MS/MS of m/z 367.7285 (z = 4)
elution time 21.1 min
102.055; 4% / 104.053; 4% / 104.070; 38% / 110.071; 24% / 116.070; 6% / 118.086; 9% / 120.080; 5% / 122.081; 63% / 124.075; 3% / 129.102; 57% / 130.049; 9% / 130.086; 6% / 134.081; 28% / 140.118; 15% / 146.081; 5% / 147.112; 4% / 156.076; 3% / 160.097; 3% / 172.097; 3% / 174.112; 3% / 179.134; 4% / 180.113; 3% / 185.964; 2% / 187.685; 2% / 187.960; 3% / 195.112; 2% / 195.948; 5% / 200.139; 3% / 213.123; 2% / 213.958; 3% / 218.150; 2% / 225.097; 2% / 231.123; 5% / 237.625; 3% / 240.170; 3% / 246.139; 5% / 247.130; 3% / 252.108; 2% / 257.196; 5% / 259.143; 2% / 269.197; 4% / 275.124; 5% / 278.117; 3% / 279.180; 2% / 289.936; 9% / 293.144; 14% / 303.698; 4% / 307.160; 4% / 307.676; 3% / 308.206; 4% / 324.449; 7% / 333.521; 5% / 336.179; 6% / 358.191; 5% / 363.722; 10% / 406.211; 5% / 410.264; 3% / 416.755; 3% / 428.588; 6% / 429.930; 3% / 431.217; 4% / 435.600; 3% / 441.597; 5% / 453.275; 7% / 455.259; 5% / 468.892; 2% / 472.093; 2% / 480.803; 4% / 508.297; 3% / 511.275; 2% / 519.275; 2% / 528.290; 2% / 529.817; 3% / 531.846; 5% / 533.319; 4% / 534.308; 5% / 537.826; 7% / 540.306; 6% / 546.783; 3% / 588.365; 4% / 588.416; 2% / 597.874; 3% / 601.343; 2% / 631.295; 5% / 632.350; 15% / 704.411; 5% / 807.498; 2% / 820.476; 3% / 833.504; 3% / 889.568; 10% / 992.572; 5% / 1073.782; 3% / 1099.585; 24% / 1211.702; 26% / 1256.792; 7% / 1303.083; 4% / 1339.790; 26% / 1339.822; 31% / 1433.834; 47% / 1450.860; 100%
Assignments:
129.102 b2²⁺
1339.790 y11
1211.702 y10
110.071 H immonium
130.049 y1-NH3
537.826 y9²⁺
257.196 b2
406.211 y3
246.139 b4-NH3²⁺
531.846 b9²⁺
704.411 y6
534.308 y4
480.803 y8²⁺
104.053 M immonium
240.170 b2-NH3
416.755 y7²⁺
278.117 y2
508.297 b4
259.143 y4-NH3²⁺
Interpretation: KKHNKKGLKKMQ (near certain, 99%)
Modified residues: none
Molecular formula: C64H118N22O15S
Cleavages seen: 9 of 11
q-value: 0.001
From protein: Large ribosomal subunit protein eL29 (RPL29, Q58DW3)
Location: 47-58
Species: Bos taurus
Order not shown by the fragments: G7-L8, M11-Q12

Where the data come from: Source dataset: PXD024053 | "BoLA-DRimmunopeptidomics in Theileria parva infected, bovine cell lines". Sample: Bos taurus. Sample preparation did not include digestion with a protease.